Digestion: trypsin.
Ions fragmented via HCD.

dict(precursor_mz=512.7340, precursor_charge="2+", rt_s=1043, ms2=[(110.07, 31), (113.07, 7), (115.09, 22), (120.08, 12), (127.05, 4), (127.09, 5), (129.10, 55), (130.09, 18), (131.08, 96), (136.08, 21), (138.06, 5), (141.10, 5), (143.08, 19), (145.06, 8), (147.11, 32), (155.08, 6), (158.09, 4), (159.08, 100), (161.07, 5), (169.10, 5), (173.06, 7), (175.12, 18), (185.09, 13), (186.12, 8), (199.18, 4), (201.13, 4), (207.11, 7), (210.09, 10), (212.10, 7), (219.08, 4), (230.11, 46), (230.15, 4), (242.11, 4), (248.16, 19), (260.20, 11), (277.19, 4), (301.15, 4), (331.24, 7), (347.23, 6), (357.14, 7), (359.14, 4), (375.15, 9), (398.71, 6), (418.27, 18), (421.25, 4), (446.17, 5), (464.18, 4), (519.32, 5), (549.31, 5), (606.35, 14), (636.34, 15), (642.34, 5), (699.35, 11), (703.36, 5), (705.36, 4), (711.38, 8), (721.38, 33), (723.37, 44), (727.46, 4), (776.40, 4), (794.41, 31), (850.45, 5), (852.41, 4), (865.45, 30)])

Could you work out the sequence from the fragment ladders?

From precursor m/z 512.7340 and charge 2+, the neutral mass comes to 1023.453 Da.

y series, read from the C-terminus, beginning at water plus a proton (19.018):
y1 147.11: +128.09 = K
y2 248.16: +101.05 = T
y3 347.23: +99.07 = V
y4 418.27: +71.04 = A
y5 519.32: +101.05 = T
y6 606.35: +87.03 = S
y7 721.38: +115.03 = D
y8 852.41: +131.03 = M
Gap from the last y ion to MH+: 172.05 = a gap that could be D + G

Partial sequence: <172.05>MDSTAVTK.

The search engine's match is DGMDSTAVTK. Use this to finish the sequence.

172.05: DG, 172.048 by calculation
The whole peptide comes to 1023.454 Da, against 1023.453 measured.

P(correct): 0.99
Assignments:
129.10 y1-18
130.09 y1-17
145.06 a2
147.11 y1
173.06 b2
230.15 y2-18
248.16 y2
347.23 y3
418.27 y4
519.32 y5
606.35 y6
703.36 y7-18
721.38 y7
852.41 y8
Likely also present: SAAASSMSALK (2+), giving b2 159.08, b3 230.11, y2 260.20, b4 301.15, y3 331.24, y5 549.31, y6 636.34, y7 723.37, y8 794.41, y9 865.45